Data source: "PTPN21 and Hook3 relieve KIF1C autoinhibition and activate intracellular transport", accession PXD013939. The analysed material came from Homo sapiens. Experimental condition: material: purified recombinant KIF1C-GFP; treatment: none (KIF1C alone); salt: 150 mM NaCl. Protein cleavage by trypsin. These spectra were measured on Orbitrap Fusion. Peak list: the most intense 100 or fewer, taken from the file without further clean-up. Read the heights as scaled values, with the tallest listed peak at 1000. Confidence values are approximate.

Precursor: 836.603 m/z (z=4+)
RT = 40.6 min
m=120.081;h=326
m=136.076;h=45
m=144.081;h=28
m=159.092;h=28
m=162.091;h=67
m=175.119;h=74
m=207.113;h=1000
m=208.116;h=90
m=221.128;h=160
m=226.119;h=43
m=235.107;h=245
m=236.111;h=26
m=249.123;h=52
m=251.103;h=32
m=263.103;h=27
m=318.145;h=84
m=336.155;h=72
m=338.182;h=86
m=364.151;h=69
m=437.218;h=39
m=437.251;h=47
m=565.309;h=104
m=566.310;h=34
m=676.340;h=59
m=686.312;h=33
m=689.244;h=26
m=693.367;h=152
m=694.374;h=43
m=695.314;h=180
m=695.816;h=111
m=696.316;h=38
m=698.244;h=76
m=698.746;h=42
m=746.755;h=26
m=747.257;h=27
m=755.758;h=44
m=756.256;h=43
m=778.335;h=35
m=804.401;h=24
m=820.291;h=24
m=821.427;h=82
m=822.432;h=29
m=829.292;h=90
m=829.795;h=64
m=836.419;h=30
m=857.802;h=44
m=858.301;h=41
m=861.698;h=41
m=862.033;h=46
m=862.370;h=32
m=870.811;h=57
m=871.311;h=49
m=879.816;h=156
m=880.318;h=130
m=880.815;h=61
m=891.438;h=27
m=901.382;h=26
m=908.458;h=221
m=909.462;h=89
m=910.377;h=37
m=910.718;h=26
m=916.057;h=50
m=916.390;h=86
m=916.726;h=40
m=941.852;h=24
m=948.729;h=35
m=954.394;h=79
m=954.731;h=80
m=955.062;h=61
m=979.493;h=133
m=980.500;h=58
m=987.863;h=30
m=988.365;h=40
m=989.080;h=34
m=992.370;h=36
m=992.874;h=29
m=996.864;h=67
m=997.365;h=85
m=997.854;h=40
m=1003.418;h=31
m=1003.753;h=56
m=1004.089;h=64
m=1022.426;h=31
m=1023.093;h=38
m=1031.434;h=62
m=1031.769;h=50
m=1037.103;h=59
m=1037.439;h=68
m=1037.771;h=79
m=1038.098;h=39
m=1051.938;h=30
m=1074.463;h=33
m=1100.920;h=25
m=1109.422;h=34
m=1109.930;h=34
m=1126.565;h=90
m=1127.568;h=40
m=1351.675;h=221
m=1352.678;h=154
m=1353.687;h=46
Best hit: SFTFDYSYWSHTSTEDPQFASQQQVYR, carrying a calcium ion in place of two protons (+37.947 Da) at an undetermined site (prob. 90%)
Protein match: Kinesin-like protein KIF1C (KIF1C, O43896)
Protein's organism: Homo sapiens
Measured neutral mass: 3342.383 Da
Peak labels:
120.081	F immonium
136.076	Y immonium
159.092	W immonium
175.119	y1
207.113	a2
208.116	a2 13C
221.128	internal-FT-28
226.119	internal-PQ
235.107	b2
236.111	b2 13C
249.123	internal-FT
251.103	internal-YS
263.103	internal-FD
318.145	b3-18
336.155	b3
338.182	y2
364.151	internal-TFD
437.251	y3
565.309	y4
566.310	y4 13C
676.340	y11^2
693.367	y5
694.374	y5 13C
778.335	y19^3
804.401	y6-17
821.427	y6
822.432	y6 13C
861.698	y21^3
862.033	y21^3 13C
862.370	y21^3 13C2
891.438	y7-17
908.458	y7
909.462	y7 13C
916.057	y22^3
916.390	y22^3 13C
916.726	y22^3 13C2
954.394	y23^3
954.731	y23^3 13C
955.062	y23^3 13C2
979.493	y8
980.500	y8 13C
987.863	b16-18^2
988.365	b16-18^2 13C
996.864	b16^2
997.365	b16^2 13C
1003.418	y24^3
1003.753	y24^3 13C
1004.089	y24^3 13C2
1037.103	y25^3
1037.439	y25^3 13C
1037.771	y25^3 13C2
1038.098	y25^3 13C3
1109.422	b18^2
1109.930	b18^2 13C
1126.565	y9
1127.568	y9 13C
1351.675	y11
1352.678	y11 13C
1353.687	y11 13C2